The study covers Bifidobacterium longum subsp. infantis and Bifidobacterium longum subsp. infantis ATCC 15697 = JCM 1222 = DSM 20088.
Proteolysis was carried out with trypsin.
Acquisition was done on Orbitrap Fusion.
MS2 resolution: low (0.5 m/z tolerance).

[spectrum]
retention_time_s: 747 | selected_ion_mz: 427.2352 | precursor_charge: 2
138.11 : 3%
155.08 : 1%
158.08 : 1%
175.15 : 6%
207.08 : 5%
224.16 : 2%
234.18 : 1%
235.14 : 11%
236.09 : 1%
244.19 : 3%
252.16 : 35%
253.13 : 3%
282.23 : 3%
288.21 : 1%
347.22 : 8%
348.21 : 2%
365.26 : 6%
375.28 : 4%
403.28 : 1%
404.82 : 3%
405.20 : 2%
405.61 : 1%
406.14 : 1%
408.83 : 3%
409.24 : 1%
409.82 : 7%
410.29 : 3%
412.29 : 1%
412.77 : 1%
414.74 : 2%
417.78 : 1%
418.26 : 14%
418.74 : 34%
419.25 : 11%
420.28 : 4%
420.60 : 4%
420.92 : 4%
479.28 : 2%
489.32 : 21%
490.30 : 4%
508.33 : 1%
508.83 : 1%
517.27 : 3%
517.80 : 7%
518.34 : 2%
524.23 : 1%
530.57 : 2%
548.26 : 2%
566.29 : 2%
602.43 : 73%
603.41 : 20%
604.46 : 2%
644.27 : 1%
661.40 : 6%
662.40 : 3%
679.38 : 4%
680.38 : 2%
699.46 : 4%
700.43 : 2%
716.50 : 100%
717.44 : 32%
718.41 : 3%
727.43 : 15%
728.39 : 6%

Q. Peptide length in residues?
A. It contains 7 residues.

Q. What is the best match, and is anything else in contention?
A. HNINSIR
Conf.: confident

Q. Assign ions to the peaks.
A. 175.15 y1, 235.14 b2-NH3, 252.16 b2, 347.22 b3-H2O, 365.26 b3, 375.28 y3, 418.26 precursor-H2O 2+, 489.32 y4, 490.30 y4 iso1, 566.29 b5, 602.43 y5, 603.41 y5 iso1, 661.40 b6-H2O, 679.38 b6, 680.38 b6 iso1, 699.46 y6-NH3, 700.43 y6-NH3 iso1, 716.50 y6, 717.44 y6 iso1

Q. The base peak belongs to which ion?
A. That peak, m/z 716.50, is y6: the last 6 residues (NINSIR), charge 1+.

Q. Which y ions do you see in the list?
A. y1, y3, y4, y5 and y6.

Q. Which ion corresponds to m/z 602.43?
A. m/z 602.43, ion y5, the last 5 residues (INSIR), charge 1+.

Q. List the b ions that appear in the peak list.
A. b2, b3, b5 and b6.